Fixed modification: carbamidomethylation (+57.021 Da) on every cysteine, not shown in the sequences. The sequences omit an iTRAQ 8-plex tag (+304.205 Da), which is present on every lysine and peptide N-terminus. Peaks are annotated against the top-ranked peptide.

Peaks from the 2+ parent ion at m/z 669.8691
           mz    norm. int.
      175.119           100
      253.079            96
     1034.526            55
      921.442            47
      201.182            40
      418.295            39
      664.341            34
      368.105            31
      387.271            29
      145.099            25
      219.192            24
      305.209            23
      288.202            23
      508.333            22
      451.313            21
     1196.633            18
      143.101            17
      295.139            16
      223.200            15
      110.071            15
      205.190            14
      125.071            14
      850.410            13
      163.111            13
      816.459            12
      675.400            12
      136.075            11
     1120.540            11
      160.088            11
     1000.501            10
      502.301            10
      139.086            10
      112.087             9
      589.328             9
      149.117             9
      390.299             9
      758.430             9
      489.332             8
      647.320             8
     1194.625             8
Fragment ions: 175.119: y1+ | 664.341: y5+ | 850.410: y7+ | 921.442: y8+ | 418.295: b1+ | 489.332: b2+ | 675.400: b4+ | 647.320: y5-NH3+ | 390.299: a1+ | 112.087: imm R-NH3
Candidates, best first:
* IAADQFVDR (firm, 99%)
Chemical formula: C52[13C]7H95N16[15N]O18; Monoisotopic mass: 1337.7246 Da; Matched intensity: 31%; Cleavages seen: 4 of 8; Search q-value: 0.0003; Species: Penaeus vannamei; Observed mass: 1337.724 Da

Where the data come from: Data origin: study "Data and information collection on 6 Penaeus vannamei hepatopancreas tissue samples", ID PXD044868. The sample was sourced from Penaeus vannamei. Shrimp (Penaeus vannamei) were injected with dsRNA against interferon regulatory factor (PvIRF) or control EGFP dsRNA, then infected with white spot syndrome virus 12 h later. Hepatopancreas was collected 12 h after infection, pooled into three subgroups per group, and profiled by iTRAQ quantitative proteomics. Recorded for this sample: material: hepatopancreas; treatment: white spot syndrome virus infection; time: 12 h post infection. Proteins were subjected to digestion with trypsin. The instrument was Q Exactive HF.